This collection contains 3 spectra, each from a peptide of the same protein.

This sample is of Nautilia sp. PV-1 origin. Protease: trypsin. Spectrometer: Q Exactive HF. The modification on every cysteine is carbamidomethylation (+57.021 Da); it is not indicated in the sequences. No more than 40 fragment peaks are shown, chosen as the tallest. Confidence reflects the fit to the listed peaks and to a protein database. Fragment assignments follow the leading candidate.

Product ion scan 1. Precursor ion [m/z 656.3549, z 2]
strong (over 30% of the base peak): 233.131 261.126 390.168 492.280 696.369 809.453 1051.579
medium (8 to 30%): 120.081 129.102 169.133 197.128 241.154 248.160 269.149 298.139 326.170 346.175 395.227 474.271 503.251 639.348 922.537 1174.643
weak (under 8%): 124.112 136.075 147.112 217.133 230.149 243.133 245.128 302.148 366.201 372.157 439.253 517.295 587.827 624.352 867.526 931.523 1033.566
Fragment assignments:
ion	m/z
y1+ +K	147.112
y2+ +T	248.160
y3+ +F	395.227
y4+ +P	492.280
y5+ +F	639.348
y6+ +G	696.369
y7+ +I	809.453
y8+ +L	922.537
y9+ +E	1051.579
b2+ +M[Oxidation]L	261.126
b3+ +E	390.168
b4+ +L	503.251
y1-H2O+	129.102
y2-H2O+	230.149
y4-H2O+	474.271
y9-H2O+	1033.566
b2-CH4SO+	197.128
b3-CH4SO+	326.170
b3-H2O+	372.157
b4-CH4SO+	439.253
a2+	233.131
parent-CH4SO++	624.352
int. FP-CO	217.133
int. LE	243.133
int. FP	245.128
int. GFP	302.148
int. PFT	346.175
imm F	120.081
Rank 1: M[Oxidation]LELIGFPFTK - confident

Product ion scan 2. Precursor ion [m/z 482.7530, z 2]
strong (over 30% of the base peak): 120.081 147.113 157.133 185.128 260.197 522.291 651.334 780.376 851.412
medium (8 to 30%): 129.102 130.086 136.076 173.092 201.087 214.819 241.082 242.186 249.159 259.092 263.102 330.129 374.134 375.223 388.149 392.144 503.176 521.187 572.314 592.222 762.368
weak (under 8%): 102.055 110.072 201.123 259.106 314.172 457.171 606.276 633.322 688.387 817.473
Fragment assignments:
ion	m/z
y1+ +K	147.113
y2+ +I	260.197
y3+ +D	375.223
y4+ +F	522.291
y5+ +E	651.334
y6+ +E	780.376
y7+ +A	851.412
b2+ +LA	185.128
b3+ +E	314.172
y1-H2O+	129.102
y1-NH3+	130.086
y2-H2O+	242.186
y5-H2O+	633.322
y6-H2O+	762.368
a2+	157.133
int. AE-CO	173.092
int. AE	201.087
int. EE-H2O	241.082
int. EE	259.092
int. FD	263.102
int. AEE	330.129
int. EFD-H2O	374.134
int. EFD	392.144
int. EEFD	521.187
imm E	102.055
imm F	120.081
Rank 1: LAEEFDIK - confident

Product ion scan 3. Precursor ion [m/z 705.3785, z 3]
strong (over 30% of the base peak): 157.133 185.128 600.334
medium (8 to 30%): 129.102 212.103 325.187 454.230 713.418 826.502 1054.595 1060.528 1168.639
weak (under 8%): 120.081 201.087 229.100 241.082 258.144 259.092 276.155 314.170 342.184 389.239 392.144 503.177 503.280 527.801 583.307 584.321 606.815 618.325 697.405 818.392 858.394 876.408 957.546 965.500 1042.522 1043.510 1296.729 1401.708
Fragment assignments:
ion	m/z
y2+ +EK	276.155
y3+ +I	389.239
y4+ +N	503.280
y5+ +P	600.334
y6+ +I	713.418
y7+ +L	826.502
y8+ +M	957.546
y9+ +P	1054.595
y9++	527.801
y10+ +N	1168.639
y11+ +K	1296.729
y16++	965.500
b2+ +LA	185.128
b3+ +E	314.170
b7+	818.392
b9+ +KN	1060.528
b12+ +PML	1401.708
y1-H2O+	129.102
y2-H2O+	258.144
y5-NH3+	583.307
b9-H2O+	1042.522
b9-NH3+	1043.510
a2+	157.133
int. AE	201.087
int. NP	212.103
int. PM	229.100
int. EE-H2O	241.082
int. EE	259.092
int. IPN	325.187
int. PML	342.184
int. EFD	392.144
int. PNIE	454.230
imm F	120.081
Rank 1: LAEEFDIKNPMLIPNIEK - confident

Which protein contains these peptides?
Large ribosomal subunit protein uL5 (rplE, B9L6M1, Nautilia profundicola).

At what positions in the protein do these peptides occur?
LAEEFDIK (16-23), LAEEFDIKNPMLIPNIEK (16-33), MLELIGFPFTK (169-179).

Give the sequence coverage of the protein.
29 out of 181 residues (16%).